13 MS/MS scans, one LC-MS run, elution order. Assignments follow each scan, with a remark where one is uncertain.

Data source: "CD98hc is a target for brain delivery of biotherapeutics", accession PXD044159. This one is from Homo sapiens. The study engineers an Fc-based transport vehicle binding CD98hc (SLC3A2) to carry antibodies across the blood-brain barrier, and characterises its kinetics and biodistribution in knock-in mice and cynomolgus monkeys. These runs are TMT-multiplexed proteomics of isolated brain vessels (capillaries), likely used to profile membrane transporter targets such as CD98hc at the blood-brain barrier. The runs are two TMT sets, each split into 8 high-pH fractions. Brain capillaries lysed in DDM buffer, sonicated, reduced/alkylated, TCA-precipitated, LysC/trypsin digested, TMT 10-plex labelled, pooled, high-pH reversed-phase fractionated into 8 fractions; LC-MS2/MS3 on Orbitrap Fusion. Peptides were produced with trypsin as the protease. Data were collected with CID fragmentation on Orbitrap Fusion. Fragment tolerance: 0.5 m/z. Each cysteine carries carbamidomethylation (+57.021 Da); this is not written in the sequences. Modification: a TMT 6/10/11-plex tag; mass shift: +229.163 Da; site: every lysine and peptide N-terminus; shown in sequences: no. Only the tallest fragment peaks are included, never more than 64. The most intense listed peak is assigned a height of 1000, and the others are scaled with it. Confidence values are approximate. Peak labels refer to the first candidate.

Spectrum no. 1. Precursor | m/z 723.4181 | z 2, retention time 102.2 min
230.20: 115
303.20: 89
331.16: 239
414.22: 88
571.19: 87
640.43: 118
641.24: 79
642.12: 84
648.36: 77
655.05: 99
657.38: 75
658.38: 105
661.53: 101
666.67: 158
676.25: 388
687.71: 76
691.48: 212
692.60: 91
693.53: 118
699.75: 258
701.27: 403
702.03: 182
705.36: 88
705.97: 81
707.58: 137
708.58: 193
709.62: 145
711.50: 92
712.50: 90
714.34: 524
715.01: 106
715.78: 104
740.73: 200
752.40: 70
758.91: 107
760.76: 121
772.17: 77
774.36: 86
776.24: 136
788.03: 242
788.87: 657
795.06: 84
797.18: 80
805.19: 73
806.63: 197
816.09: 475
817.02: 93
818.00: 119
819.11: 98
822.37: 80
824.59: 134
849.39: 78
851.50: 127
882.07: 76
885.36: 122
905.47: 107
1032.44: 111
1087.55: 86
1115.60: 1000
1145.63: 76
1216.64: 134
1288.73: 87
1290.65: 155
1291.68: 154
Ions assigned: y6 at 642.12 | y9 at 885.36 | y10 at 1032.44 | y11 at 1145.63 | b2 at 414.22 | b4 at 648.36 | b9 at 1087.55 | precursor-H2O^2 at 714.34
Peptide: AIFSVGPVSPSR
Certainty: 80%
Runners-up: another sequence or form - 20%

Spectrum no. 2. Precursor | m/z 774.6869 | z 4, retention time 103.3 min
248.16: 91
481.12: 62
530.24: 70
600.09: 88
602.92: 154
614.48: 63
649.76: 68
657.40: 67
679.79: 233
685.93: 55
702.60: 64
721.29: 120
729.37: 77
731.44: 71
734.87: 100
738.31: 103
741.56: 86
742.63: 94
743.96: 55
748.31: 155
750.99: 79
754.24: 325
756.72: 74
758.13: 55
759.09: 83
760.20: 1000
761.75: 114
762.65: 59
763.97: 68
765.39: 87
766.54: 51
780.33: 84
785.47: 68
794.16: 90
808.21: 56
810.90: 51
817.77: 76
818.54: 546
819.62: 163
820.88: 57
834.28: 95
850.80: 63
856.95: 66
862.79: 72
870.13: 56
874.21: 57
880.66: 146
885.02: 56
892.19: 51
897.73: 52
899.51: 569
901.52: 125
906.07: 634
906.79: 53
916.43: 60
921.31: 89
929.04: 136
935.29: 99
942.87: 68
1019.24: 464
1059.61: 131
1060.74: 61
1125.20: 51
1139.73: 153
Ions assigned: y12^2 at 602.92 | y16^2 at 780.33 | y19^2 at 899.51 | y19^3 at 600.09 | y20^2 at 935.29 | y22^2 at 1019.24 | y22^3 at 679.79 | y25^2 at 1139.73 | y25^3 at 760.20 | b6 at 818.54 | b9 at 1059.61 | y25-H2O^3 at 754.24 | b6 iso1 at 819.62 | b9 iso1 at 1060.74
Peptide: LLPPPAPGSPAAPAAVSPAAGQPRPPAPASR
Certainty: 90%
Runners-up: none found
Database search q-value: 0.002

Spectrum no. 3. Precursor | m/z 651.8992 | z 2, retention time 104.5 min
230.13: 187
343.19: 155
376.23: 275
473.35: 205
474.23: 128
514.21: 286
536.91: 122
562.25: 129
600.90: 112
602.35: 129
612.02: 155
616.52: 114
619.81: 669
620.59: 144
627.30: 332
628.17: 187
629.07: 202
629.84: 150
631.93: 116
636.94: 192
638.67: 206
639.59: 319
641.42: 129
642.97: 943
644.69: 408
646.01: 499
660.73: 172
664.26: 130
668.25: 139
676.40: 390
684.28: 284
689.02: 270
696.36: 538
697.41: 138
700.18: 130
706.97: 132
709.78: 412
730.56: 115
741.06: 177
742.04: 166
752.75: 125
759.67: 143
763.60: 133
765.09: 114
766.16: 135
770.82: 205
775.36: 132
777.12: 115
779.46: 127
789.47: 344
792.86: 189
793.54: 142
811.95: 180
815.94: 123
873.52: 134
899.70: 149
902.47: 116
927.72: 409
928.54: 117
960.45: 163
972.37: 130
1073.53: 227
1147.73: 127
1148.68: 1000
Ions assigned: y1 at 376.23 | y2 at 562.25 | y4 at 676.40 | y5 at 789.47 | y6 at 902.47 | b3 at 514.21 | b4 at 627.30 | b5 at 684.28 | b7 at 927.72 | y3-NH3 at 602.35 | precursor-H2O^2 at 642.97 | b7 iso1 at 928.54
Peptide: GNLLGGWK
Certainty: 99%
Runners-up: none found
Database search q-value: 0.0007

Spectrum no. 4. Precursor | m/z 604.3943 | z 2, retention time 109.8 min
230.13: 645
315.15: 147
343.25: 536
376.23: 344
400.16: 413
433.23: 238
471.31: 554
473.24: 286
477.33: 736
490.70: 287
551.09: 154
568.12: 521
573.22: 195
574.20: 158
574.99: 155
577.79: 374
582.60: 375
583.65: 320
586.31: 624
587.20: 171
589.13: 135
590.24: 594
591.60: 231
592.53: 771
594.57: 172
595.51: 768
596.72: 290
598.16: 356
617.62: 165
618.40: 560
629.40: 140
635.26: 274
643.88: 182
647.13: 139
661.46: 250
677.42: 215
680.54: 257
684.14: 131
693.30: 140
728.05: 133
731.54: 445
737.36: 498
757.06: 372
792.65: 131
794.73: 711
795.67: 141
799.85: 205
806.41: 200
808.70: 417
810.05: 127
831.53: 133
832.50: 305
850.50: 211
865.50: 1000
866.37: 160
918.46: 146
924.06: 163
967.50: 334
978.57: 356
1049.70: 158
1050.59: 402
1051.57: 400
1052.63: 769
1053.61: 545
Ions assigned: y1 at 376.23 | y2 at 477.33 | y3 at 590.24 | y4 at 737.36 | y5 at 808.70 | y6 at 865.50 | y6^2 at 433.23 | b1 at 343.25 | b2 at 400.16 | b3 at 471.31 | b4 at 618.40 | b5 at 731.54 | b6 at 832.50 | a1 at 315.15 | precursor-H2O^2 at 595.51 | y6 iso1 at 866.37
Peptide: LGAFITK
Certainty: 50%
Runners-up: LGAFLTK - 50%
Mass alone cannot separate the I and L versions.

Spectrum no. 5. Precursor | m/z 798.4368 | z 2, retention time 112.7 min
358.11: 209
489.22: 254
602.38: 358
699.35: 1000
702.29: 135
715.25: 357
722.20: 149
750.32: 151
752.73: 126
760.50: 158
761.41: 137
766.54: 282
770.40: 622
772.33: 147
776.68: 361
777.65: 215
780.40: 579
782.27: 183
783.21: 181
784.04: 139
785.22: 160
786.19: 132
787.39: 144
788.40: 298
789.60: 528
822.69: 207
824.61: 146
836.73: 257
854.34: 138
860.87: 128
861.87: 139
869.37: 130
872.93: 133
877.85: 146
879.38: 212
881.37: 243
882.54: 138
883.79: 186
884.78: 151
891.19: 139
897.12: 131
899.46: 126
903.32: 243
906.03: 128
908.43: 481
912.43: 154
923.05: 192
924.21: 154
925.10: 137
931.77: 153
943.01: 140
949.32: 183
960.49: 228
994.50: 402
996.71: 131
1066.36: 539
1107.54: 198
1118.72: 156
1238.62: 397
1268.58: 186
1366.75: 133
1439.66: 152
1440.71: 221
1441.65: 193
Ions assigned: y7 at 780.40 | y8 at 881.37 | y9 at 994.50 | y10 at 1107.54 | y11 at 1238.62 | b1 at 358.11 | b2 at 489.22 | b3 at 602.38 | b4 at 715.25 | a5 at 788.40 | precursor-H2O^2 at 789.60 | y8 iso1 at 882.54
Peptide: QMILTGCVAFAR
Certainty: 90%
Runners-up: none found
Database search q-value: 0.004

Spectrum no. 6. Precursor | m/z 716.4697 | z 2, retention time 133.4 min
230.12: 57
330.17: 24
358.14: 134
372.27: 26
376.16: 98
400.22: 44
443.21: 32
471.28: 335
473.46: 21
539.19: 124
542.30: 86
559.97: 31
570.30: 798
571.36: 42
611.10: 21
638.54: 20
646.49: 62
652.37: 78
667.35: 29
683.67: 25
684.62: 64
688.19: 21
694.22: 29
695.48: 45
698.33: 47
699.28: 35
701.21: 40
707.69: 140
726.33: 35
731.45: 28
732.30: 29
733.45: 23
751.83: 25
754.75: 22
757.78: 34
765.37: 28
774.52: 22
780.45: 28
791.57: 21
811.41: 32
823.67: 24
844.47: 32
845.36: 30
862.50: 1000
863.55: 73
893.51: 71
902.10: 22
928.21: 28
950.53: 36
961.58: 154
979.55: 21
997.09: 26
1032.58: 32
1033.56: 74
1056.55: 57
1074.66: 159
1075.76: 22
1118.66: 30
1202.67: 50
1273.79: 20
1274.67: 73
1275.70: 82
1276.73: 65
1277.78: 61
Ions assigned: y1 at 376.16 | y2 at 539.19 | y3 at 652.37 | y4 at 765.37 | y5 at 862.50 | y6 at 961.58 | y7 at 1074.66 | b1 at 358.14 | b2 at 471.28 | b3 at 570.30 | b4 at 667.35 | b5 at 780.45 | b6 at 893.51 | b7 at 1056.55 | y5-H2O at 844.47 | a1 at 330.17 | a2 at 443.21 | a3 at 542.30 | precursor-H2O^2 at 707.69 | b3 iso1 at 571.36 | y5 iso1 at 863.55 | y7 iso1 at 1075.76
Peptide: QLVPLLYK
Certainty: 99%
Runners-up: none found
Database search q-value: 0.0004

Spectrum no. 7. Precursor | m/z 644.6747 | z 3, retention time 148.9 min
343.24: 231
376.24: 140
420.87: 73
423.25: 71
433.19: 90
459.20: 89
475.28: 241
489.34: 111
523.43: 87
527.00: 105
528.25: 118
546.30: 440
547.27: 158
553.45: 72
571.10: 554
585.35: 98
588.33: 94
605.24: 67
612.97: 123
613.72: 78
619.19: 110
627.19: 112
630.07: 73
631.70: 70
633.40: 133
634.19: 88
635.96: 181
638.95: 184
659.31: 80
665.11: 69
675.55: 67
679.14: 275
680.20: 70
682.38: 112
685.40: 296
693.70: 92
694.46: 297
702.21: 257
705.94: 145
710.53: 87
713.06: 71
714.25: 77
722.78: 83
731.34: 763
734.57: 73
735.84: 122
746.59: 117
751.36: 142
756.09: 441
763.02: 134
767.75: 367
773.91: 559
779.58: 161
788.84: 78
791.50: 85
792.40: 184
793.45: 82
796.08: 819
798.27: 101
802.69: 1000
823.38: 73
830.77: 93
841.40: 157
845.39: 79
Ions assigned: y5 at 489.34 | y6 at 546.30 | y8 at 792.40 | y13^2 at 702.21 | b7^2 at 571.10 | b12^2 at 779.58 | y6-H2O at 528.25 | precursor-H2O^3 at 638.95 | y6 iso1 at 547.27 | y8 iso1 at 793.45
Peptide: WNPNVNWFVGGGSIR
Certainty: 90%
Runners-up: none found
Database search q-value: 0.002

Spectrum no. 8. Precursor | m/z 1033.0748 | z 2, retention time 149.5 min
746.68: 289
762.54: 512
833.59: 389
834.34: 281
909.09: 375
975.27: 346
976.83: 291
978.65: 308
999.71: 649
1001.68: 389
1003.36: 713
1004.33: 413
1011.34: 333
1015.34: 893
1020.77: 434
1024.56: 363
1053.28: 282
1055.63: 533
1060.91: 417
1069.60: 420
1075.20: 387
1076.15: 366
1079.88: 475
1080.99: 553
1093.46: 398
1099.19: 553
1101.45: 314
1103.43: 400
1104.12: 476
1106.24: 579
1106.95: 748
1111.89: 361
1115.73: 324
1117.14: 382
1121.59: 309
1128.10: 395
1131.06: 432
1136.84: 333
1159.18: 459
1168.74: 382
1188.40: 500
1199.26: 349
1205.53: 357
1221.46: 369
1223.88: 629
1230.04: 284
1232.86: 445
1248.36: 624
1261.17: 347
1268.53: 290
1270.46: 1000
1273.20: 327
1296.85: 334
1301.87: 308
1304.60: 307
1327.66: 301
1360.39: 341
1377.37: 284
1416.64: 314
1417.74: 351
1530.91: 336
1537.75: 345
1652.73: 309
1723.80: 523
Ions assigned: y4 at 762.54 | y5 at 833.59
Peptide: ISVCQQTWALLCK
Certainty: 90%
Runners-up: none found
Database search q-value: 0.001

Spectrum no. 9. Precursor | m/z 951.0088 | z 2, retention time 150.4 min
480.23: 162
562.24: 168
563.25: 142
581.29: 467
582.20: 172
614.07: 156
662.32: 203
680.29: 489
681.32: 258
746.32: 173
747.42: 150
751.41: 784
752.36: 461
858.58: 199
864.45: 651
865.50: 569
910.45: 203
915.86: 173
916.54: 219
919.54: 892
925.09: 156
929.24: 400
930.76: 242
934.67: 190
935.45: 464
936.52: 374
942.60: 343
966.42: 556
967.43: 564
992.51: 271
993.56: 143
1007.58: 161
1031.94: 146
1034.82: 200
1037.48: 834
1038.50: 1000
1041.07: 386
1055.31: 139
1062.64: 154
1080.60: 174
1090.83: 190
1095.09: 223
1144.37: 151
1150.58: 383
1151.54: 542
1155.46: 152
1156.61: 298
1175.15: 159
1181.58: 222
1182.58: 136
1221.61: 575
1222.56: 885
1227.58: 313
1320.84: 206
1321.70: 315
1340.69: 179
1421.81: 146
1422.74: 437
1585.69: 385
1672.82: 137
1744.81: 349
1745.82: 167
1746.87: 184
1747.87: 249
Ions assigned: y5 at 562.24 | y7 at 746.32 | y9 at 966.42 | y10 at 1037.48 | y11 at 1150.58 | y12 at 1221.61 | y14 at 1421.81 | b2 at 480.23 | b3 at 581.29 | b4 at 680.29 | b5 at 751.41 | b6 at 864.45 | b7 at 935.45 | b8 at 992.51 | b9 at 1155.46 | b4-H2O at 662.32 | b11-H2O at 1321.70 | b3 iso1 at 582.20 | b4 iso1 at 681.32 | b5 iso1 at 752.36 | b8 iso1 at 993.56
Peptide: SYTVAIAGYALAQMGR
Certainty: 99%
Runners-up: none found
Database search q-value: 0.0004

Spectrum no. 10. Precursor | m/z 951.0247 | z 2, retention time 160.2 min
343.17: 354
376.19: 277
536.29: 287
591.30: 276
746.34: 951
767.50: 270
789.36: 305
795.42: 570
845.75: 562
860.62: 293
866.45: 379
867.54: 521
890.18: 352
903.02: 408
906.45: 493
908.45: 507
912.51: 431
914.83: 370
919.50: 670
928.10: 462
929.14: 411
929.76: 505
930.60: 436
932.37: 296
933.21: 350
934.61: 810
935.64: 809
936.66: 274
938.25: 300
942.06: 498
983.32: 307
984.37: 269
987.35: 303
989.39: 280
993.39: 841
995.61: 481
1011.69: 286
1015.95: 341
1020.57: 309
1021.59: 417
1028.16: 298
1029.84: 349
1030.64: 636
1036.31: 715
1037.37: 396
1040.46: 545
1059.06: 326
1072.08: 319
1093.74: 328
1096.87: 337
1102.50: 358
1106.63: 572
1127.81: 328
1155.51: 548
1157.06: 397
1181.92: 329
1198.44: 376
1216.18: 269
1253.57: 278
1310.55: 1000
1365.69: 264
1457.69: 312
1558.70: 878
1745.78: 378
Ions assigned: y1 at 376.19 | y2 at 536.29 | y4 at 746.34 | y5 at 906.45 | y6 at 993.39 | y7 at 1106.63 | y8 at 1253.57 | y9 at 1310.55 | y10 at 1457.69 | y11 at 1558.70 | b1 at 343.17 | b3 at 591.30 | b5 at 795.42 | b6 at 908.45 | b7 at 995.61 | b8 at 1155.51 | b10 at 1365.69 | a5 at 767.50 | precursor-H2O^2 at 942.06
Peptide: ITFGFISCPICK
Certainty: 99%
Runners-up: none found
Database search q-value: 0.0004

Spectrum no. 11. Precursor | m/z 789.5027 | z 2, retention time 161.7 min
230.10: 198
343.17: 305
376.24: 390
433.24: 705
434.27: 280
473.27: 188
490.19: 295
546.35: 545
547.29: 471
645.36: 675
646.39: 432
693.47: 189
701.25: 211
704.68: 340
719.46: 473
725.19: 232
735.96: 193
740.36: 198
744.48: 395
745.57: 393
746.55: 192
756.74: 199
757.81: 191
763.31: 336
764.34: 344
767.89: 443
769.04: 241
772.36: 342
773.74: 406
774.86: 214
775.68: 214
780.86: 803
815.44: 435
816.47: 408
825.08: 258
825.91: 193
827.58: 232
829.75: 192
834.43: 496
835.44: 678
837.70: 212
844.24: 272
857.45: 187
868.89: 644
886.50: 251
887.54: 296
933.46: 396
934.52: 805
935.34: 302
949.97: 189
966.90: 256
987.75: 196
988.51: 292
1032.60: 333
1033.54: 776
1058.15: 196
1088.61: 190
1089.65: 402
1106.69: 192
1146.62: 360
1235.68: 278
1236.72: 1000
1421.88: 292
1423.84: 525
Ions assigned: y1 at 376.24 | y2 at 433.24 | y3 at 546.35 | y4 at 645.36 | y5 at 744.48 | y6 at 815.44 | y7 at 886.50 | y8 at 987.75 | y9 at 1088.61 | y10 at 1235.68 | b1 at 343.17 | b2 at 490.19 | b5 at 763.31 | b6 at 834.43 | b7 at 933.46 | b8 at 1032.60 | b2-NH3 at 473.27 | y2 iso1 at 434.27
Peptide: IFTTAAVVLGK
Certainty: 99%
Runners-up: none found
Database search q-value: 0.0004

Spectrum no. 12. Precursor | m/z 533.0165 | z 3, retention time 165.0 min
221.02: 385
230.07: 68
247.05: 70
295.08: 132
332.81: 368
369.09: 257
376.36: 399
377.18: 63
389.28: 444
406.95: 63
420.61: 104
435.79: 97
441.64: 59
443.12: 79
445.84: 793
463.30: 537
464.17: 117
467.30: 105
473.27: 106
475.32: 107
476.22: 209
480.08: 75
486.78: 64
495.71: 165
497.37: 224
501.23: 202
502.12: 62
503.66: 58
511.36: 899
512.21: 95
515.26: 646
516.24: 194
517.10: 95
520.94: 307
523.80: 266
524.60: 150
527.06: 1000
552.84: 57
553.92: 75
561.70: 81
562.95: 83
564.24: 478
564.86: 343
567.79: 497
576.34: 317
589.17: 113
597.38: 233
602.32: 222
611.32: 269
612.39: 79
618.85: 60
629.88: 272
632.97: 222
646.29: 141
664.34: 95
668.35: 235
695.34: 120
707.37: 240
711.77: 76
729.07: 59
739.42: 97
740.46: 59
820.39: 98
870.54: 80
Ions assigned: y1 at 376.36 | y2 at 463.30 | y3 at 576.34 | y4 at 707.37 | y5 at 820.39 | y6^2 at 467.30 | b4 at 664.34 | b4^2 at 332.81 | b5^2 at 389.28 | b6^2 at 445.84 | b7^2 at 511.36 | b8^2 at 567.79 | b9^2 at 611.32 | y9-H2O^2 at 618.85 | b4-H2O at 646.29 | b9-H2O^2 at 602.32 | precursor-H2O^3 at 527.06 | y1 iso1 at 377.18 | y2 iso1 at 464.17
Peptide: LLAHLLMLSK
Certainty: 99%
Runners-up: none found
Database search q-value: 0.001

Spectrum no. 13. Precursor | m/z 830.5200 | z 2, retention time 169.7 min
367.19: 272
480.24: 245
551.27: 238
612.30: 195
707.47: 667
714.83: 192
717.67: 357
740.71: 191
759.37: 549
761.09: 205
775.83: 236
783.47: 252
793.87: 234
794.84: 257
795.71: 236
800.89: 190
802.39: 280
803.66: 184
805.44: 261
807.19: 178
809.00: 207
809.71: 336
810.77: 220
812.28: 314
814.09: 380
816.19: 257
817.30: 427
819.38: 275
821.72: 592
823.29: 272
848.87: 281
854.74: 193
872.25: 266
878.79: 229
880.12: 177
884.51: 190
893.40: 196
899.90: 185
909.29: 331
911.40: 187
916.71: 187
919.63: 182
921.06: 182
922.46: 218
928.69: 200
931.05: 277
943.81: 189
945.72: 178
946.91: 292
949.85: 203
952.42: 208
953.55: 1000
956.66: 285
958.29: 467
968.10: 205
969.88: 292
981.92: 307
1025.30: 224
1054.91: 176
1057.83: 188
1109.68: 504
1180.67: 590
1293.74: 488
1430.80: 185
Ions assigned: y8 at 953.55 | y10 at 1109.68 | y11 at 1180.67 | y12 at 1293.74 | b1 at 367.19 | b2 at 480.24 | b3 at 551.27 | b5 at 707.47 | y5-H2O at 612.30 | precursor-H2O^2 at 821.72
Peptide: HLAGVPLIGWVLR
Certainty: 90%
Runners-up: none found
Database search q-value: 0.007